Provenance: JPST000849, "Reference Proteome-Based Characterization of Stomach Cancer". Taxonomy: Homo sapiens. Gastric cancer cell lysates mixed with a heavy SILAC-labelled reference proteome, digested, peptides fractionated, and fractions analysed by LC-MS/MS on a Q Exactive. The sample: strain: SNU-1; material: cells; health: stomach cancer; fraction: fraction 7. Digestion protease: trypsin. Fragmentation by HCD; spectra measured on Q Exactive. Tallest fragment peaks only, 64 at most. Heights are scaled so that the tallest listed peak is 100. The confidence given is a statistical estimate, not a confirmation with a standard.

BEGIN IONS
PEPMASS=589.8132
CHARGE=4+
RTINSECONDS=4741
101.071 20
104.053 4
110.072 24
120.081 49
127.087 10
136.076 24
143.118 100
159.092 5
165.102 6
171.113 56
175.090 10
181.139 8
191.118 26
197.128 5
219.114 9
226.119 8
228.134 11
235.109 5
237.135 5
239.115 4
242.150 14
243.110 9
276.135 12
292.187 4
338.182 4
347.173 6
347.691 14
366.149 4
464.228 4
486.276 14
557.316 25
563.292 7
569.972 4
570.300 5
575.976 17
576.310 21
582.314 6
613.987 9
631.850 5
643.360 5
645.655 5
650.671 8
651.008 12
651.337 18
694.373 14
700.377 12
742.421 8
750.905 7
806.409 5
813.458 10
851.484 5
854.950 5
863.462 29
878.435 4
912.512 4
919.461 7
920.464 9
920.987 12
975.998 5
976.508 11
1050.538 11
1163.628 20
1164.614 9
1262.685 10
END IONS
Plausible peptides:
* AVAFQNPQTHVIENLHAAAYR(+6) (prob. 0.99)
Chemical formula: C99[13C]6H160N32O30; Monoisotopic mass: 2355.2179 Da; Mass error: +2.4 ppm; Matched intensity: 79%; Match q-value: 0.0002; Source protein: Cytochrome b-c1 complex subunit 2, mitochondrial (UQCRC2, P22695); Location: 163-183; Stretches of unproven order: A1-V2, F4-Q5, P7-Q8, E13-L15, A18-Y20
Explained peaks: immonium Q at 101.071 | immonium H at 110.072 | immonium F at 120.081 | immonium Y at 136.076 | a(2) at 143.118 | b(2) at 171.113 | y(1) at 181.139 | internal AF-CO at 191.118 | internal AF at 219.114 | internal PQ at 226.119 | internal NL at 228.134 | internal AY at 235.109 | internal HV at 237.135 | internal TH at 239.115 | b(3) at 242.150 | internal QN at 243.110 | internal FQ at 276.135 | internal THV at 338.182 | internal AFQ at 347.173 | y(6)++ at 347.691 | internal PQTH at 464.228 | y(4) at 486.276 | y(5) at 557.316 | internal PQTHV at 563.292 | y(15)+++ at 575.976 | y(15)+++ isotope at 576.310 | y(10)++ at 582.314 | y(16)+++ at 613.987 | y(11)++ at 631.850 | y(6) at 694.373 | y(12)++ at 700.377 | y(13)++ at 750.905 | y(14)-NH3++ at 806.409 | y(15)-NH3++ at 854.950 | y(15)++ at 863.462 | y(17)-NH3++ at 975.998 | y(17)-NH3++ isotope at 976.508 | y(9) at 1050.538 | y(10) at 1163.628 | y(11) at 1262.685